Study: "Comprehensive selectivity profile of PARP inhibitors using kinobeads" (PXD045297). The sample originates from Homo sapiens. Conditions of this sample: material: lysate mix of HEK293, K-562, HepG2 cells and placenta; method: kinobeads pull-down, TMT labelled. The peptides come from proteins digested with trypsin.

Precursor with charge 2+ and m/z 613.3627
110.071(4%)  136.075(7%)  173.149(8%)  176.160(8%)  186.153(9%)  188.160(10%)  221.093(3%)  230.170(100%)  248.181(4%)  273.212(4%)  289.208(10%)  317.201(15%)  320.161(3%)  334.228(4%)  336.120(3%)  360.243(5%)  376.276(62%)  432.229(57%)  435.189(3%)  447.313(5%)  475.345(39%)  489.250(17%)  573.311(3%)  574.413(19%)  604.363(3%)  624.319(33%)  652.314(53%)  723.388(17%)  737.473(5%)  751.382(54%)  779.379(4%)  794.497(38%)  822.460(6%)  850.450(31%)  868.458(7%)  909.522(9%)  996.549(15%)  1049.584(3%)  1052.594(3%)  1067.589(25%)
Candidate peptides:
1) [+229.1629]-SDGYVVK[+229.1629] (prob. 99%)
Calculated mass: 1224.7120 Da
Precursor mass error: -0.9 ppm
Intensity explained: 83%
Cleavages seen: 6 of 6
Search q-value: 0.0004
Species: Homo sapiens
Precursor neutral mass: 1224.711 Da
Assigned peaks: 136.075 is immonium Y | 221.093 is int. GY | 230.170 is whole tag | 289.208 is a(1) | 317.201 is b(1) | 320.161 is int. GYV | 336.120 is int. DGY | 376.276 is y(1) | 432.229 is b(2) | 435.189 is int. DGYV | 475.345 is y(2) | 489.250 is b(3) | 574.413 is y(3) | 604.363 is parent-H2O++ | 624.319 is a(4) | 652.314 is b(4) | 723.388 is a(5) | 737.473 is y(4) | 751.382 is b(5) | 794.497 is y(5) | 822.460 is a(6) | 850.450 is b(6) | 909.522 is y(6)